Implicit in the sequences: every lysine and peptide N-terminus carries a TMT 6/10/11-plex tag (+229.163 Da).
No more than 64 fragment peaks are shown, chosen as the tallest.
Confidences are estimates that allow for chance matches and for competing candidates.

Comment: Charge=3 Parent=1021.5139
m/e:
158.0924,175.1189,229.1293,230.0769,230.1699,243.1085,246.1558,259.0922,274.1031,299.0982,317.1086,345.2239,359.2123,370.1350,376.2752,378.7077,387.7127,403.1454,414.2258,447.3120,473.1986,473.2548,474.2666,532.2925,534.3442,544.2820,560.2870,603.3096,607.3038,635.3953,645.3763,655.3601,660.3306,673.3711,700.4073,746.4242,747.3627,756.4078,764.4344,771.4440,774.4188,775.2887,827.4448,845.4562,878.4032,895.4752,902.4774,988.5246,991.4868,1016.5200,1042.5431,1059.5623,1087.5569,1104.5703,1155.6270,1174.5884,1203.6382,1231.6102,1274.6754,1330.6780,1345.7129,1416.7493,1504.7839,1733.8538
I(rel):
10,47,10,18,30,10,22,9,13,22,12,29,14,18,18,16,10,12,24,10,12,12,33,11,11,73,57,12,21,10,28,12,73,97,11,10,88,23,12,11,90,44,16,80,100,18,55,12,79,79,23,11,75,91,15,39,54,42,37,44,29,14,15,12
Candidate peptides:
1. EGGSITAGNASGVNDSAAAVLLMSGEEVAR, probability 99%
Calculated monoisotopic mass: 3061.5189 Da | Matched intensity: 81% | Cleavages seen: 26 of 29 | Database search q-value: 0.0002 | Neutral mass: 3061.520 Da
What each peak is: y1-NH3+ at 158.0924, y1+ at 175.1189, y2-NH3+ at 229.1293, internal-ND at 230.0769, whole tag at 230.1699, internal-AGN at 243.1085, y2+ at 246.1558, internal-EE at 259.0922, internal-DSA at 274.1031, internal-NDS-H2O at 299.0982, internal-NDS at 317.1086, y3+ at 345.2239, b1+ at 359.2123, internal-SGEE at 403.1454, b3+ at 473.2548, y4+ at 474.2666, a4+ at 532.2925, b4+ at 560.2870, y5+ at 603.3096, a5+ at 645.3763, b5-H2O+ at 655.3601, y6+ at 660.3306, b5+ at 673.3711, a6+ at 746.4242, y7+ at 747.3627, b6-H2O+ at 756.4078, b6+ at 774.4188, b7-H2O+ at 827.4448, b7+ at 845.4562, y8+ at 878.4032, b8+ at 902.4774, a9+ at 988.5246, y9+ at 991.4868, b9+ at 1016.5200, a10+ at 1059.5623, b10+ at 1087.5569, y10+ at 1104.5703, b11+ at 1174.5884, y11+ at 1203.6382, b12+ at 1231.6102, y12+ at 1274.6754, b13+ at 1330.6780, y13+ at 1345.7129, y14+ at 1416.7493

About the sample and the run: The biological source of the sample is Drosophila melanogaster. Sample conditions: run type: fraction series; strain: w1118; material: thorax (skeletal muscle), male; mixed conditions: age 1 week and 8 weeks; fraction: 8. Digestion: trypsin. Note that the data were acquired on Orbitrap Fusion with HCD fragmentation.